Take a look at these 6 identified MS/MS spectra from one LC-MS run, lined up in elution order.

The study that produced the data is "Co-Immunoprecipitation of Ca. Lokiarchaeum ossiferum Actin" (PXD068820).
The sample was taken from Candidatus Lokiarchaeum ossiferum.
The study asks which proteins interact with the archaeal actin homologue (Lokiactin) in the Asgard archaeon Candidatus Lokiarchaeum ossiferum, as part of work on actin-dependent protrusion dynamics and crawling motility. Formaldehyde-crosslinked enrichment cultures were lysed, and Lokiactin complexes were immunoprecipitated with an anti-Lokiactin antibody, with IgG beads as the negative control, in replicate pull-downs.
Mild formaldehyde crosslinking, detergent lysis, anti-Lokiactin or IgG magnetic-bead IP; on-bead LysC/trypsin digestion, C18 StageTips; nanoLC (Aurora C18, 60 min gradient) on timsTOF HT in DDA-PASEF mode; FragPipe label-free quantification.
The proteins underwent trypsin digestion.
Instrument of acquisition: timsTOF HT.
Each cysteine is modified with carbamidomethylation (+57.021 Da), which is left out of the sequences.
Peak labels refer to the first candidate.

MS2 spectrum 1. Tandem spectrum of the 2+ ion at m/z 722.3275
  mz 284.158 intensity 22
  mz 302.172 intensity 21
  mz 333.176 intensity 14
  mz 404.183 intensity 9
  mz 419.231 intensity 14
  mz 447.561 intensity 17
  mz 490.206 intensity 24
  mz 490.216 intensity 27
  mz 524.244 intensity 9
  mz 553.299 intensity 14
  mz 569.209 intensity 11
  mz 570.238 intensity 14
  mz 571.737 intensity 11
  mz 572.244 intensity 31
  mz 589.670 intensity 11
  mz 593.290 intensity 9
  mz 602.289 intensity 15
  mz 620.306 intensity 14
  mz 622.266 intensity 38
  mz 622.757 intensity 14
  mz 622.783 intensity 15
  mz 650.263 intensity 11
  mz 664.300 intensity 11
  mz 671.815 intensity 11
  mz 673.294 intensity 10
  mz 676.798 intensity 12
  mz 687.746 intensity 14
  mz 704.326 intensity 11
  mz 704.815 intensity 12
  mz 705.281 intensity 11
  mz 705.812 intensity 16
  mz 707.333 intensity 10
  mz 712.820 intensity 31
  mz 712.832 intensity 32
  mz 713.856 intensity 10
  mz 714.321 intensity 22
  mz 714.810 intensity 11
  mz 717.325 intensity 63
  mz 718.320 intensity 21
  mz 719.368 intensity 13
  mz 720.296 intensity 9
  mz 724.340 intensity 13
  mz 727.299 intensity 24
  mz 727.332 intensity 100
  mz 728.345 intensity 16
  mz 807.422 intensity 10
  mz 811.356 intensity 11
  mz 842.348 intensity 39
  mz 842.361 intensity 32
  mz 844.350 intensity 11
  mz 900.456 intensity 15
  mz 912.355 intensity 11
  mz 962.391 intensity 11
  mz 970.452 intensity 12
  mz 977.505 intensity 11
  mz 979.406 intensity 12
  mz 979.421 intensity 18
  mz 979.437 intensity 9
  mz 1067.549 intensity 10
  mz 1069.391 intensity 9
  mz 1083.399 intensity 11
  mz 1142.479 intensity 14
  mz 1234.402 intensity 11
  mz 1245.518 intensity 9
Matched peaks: 727.33: y6 | 842.36: y7 +D | 979.42: y8 +H | 490.22: y8++ | 1142.48: y9 +Y | 571.74: y9++ | 622.27: y10++ +T | 302.17: b3 +TVT | 602.29: b5 +YH | 717.33: b6 +D | 962.39: y8-NH3 | 284.16: b3-H2O
Peptide: TVTYHDPCHTGR
Match confidence: fairly high, 90%
Other candidates: nothing close
Mods: only the fixed ones
Calculated mass: 1442.6361 Da
Intensity explained: 33%
Species: Candidatus Lokiarchaeum
Order taken from the database: T1-V2, P7-R12

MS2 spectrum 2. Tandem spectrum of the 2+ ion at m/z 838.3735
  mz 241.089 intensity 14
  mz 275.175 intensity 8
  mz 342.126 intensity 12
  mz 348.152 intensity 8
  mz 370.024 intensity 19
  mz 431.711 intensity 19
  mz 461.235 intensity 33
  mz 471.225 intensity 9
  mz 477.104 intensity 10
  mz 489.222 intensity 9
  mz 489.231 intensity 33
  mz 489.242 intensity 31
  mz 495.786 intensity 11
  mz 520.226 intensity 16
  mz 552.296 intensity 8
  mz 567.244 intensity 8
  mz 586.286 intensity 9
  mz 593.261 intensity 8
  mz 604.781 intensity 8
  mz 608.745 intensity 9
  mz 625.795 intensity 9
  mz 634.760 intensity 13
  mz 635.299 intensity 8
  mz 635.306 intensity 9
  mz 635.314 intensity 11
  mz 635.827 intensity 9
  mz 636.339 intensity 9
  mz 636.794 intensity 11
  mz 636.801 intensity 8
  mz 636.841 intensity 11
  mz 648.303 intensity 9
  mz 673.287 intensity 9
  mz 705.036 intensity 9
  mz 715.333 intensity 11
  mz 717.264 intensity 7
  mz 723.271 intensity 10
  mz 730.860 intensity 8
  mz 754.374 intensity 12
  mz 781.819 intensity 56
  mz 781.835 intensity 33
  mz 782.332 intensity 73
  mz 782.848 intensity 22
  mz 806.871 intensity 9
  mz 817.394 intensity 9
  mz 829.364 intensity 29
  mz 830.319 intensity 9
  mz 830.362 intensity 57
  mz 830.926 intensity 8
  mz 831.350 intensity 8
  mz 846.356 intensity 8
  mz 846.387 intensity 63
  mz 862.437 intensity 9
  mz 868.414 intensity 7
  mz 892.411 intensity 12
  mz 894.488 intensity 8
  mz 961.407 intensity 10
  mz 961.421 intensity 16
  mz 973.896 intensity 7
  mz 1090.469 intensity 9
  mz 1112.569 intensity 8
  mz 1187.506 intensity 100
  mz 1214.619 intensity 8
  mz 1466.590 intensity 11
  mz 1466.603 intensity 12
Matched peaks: 520.23: y4 | 846.39: y7 +PQT | 961.41: y8 +D | 1090.47: y9 +E | 1187.51: y10 +P | 781.84: y13++ +PDY | 489.23: b4 | 586.29: b5 +P | 715.33: b6 +E | 830.36: b7 +D | 471.23: b4-H2O | 829.36: p-H2O++ | 567.24: int. PEDPQ
Peptide: IPDYPEDPQTDEEK
Match confidence: fairly high, 90%
Other candidates: nothing close
Mods: none
Calculated mass: 1674.7261 Da
Intensity explained: 37%
Species: Candidatus Lokiarchaeum
Order taken from the database: P2-Y4, P8-T10, D11-K14

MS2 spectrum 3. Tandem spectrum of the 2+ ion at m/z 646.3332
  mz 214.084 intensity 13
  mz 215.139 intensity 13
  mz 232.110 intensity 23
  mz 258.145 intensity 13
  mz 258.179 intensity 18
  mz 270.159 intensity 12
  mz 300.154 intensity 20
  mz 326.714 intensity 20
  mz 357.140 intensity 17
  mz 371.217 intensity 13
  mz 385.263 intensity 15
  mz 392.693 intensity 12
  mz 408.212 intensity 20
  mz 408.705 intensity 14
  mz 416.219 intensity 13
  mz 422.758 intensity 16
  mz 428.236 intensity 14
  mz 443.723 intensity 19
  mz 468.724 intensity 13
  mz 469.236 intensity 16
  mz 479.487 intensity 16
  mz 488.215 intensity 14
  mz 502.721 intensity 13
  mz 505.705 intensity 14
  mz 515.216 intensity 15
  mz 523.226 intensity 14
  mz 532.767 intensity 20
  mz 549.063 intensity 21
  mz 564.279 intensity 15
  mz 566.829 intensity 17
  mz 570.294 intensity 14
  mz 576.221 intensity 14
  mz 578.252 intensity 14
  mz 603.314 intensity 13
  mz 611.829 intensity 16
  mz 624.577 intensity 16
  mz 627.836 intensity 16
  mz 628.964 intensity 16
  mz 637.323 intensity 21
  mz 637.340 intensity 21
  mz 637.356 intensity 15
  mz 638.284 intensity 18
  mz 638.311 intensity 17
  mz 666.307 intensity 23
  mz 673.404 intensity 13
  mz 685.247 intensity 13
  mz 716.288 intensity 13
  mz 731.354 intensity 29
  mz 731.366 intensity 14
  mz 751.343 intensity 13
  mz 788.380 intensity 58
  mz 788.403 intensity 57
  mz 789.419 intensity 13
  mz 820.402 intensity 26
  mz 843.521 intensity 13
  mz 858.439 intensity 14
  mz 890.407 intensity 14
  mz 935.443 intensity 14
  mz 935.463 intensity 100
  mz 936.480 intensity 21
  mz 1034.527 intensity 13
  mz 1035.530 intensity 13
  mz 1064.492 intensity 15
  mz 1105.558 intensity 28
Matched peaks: 731.37: y7 | 788.38: y8 +G | 935.46: y9 +F | 1034.53: y10 +V | 1105.56: y11 +A | 258.15: b3 +SVA | 637.32: p-H2O++ | 1035.53: y10 iso1
Peptide: SVAVFGASTNPNK
Match confidence: fairly high, 90%
Other candidates: nothing close
Mods: none
Calculated mass: 1290.6568 Da
Intensity explained: 22%
Species: Candidatus Lokiarchaeum
Order taken from the database: S1-V2, A7-K13

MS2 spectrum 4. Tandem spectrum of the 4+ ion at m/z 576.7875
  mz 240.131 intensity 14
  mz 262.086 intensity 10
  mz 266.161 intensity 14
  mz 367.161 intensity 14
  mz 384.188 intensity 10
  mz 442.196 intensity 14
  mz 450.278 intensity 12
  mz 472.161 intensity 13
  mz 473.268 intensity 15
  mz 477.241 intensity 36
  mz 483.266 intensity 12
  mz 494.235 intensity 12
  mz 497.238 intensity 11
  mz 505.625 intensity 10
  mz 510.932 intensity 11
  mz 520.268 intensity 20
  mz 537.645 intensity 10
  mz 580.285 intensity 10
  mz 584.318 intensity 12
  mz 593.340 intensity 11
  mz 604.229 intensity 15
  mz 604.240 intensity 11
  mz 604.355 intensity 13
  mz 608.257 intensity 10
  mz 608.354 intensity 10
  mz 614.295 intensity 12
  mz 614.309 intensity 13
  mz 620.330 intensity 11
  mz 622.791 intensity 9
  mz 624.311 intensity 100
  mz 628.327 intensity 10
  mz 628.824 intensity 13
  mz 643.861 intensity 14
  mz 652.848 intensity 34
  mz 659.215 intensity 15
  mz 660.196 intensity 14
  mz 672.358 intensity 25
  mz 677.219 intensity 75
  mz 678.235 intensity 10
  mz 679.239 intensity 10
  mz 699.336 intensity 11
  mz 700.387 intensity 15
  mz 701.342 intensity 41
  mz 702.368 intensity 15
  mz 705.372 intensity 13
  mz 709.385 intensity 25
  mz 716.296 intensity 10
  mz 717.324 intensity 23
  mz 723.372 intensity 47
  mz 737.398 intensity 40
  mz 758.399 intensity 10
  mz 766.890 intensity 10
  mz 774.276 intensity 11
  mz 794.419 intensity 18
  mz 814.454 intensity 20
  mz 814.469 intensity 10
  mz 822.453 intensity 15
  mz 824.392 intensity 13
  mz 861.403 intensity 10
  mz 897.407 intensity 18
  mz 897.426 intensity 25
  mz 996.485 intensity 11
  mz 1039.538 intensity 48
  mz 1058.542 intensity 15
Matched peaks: 483.27: y5 | 614.31: y6 +M | 701.34: y7 +S | 1039.54: y11 | 520.27: y11++ | 584.32: y12++ +K | 652.85: y13++ +H | 709.39: y14++ +I | 473.27: y14+++ | 814.45: y16++ +PL | 672.36: y20+++ | 677.22: b6 | 774.28: b7 +P | 700.39: y14-H2O++ | 659.22: b6-H2O | 660.20: b6-NH3 | 262.09: a2
Peptide: CETDGNPLIHKPGALSMAHAGK
Match confidence: fairly high, 90%
Other candidates: nothing close
Mods: only the fixed ones
Calculated mass: 2303.1151 Da
Intensity explained: 35%
Species: Candidatus Lokiarchaeum
Order taken from the database: C1-E2, T3-N6, P12-L15, A18-K22

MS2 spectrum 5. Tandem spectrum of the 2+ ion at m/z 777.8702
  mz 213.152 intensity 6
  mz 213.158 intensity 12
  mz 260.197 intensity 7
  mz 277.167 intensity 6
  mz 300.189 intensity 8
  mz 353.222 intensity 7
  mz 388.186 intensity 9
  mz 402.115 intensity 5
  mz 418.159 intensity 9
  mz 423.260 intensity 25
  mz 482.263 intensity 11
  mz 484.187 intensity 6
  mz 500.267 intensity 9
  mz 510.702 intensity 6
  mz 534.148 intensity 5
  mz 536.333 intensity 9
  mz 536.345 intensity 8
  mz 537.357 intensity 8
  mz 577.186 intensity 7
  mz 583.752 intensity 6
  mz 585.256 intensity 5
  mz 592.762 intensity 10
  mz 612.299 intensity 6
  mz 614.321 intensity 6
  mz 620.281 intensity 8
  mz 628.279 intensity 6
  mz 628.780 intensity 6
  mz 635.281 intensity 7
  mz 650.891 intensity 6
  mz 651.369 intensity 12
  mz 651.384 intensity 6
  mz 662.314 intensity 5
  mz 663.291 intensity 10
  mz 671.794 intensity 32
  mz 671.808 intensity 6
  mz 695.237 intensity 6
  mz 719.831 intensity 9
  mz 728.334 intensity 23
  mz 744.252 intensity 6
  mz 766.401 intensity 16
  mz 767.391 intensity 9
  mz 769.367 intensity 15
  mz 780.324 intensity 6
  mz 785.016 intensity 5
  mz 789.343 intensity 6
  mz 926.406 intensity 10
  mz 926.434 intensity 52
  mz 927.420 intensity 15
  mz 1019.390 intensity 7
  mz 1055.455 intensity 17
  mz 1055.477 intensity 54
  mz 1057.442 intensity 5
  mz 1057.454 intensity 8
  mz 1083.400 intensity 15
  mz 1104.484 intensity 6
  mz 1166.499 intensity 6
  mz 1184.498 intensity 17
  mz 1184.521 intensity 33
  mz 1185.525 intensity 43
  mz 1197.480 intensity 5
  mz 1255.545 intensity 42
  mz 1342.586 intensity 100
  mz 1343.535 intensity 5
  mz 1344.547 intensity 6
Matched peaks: 260.20: y2 +IK | 423.26: y3 +Y | 536.35: y4 +L | 651.37: y5 +D | 766.40: y6 +D | 926.43: y7 +C | 1055.48: y8 +E | 1184.52: y9 +E | 592.76: y9++ | 1255.55: y10 +A | 628.28: y10++ | 1342.59: y11 +S | 671.79: y11++ | 728.33: y12++ +I | 213.16: b2 +VI | 300.19: b3 +S | 500.27: b5 +AE | 789.34: b7 +EC | 1019.39: b9 +DD | 1166.50: y9-H2O | 583.75: y9-H2O++ | 663.29: y11-NH3++ | 719.83: y12-NH3++ | 353.22: b4-H2O | 482.26: b5-H2O | 769.37: p-NH3++ | 534.15: int. EECD | 628.78: y10++ iso1 | 1185.53: y9 iso1
Peptide: VISAEECDDLYIK
Match confidence: high, 99%
Other candidates: nothing close
Mods: only the fixed ones
Calculated mass: 1553.7283 Da
Intensity explained: 68%
Species: Candidatus Lokiarchaeum
Order taken from the database: I12-K13

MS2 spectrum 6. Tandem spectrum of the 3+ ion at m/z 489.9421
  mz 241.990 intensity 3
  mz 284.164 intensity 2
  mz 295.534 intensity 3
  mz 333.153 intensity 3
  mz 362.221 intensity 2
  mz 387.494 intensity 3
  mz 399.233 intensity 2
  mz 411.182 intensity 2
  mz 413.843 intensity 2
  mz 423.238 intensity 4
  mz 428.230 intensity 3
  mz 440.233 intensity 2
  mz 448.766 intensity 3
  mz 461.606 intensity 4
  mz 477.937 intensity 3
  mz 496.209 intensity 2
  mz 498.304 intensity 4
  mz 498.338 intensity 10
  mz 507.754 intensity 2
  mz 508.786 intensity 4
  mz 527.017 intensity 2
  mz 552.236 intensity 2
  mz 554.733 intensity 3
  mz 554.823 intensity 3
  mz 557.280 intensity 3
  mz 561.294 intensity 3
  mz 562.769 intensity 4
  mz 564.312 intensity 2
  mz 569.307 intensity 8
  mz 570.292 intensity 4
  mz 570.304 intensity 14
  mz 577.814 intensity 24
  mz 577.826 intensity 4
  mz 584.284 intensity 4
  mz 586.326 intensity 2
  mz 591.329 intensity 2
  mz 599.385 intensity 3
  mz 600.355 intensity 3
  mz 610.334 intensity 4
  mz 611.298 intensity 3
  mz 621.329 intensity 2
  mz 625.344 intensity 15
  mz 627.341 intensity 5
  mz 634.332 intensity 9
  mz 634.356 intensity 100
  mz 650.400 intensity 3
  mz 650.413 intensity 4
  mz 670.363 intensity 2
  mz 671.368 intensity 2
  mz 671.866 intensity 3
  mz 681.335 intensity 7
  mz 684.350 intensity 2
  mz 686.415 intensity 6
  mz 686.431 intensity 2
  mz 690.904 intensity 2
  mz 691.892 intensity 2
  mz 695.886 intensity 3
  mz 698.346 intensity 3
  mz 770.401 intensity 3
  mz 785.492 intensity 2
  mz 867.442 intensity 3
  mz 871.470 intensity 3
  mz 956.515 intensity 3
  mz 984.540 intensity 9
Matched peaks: 498.30: y4 | 577.81: y9++ | 634.36: y10++ +I | 423.24: y10+++ | 690.90: y11++ +L | 625.34: y10-H2O++ | 399.23: int. IER
Peptide: SLIEREIETLHK
Match confidence: fairly high, 90%
Other candidates: nothing close
Mods: none
Calculated mass: 1466.8093 Da
Intensity explained: 42%
Species: Candidatus Lokiarchaeum
Order taken from the database: E4-E8, T9-K12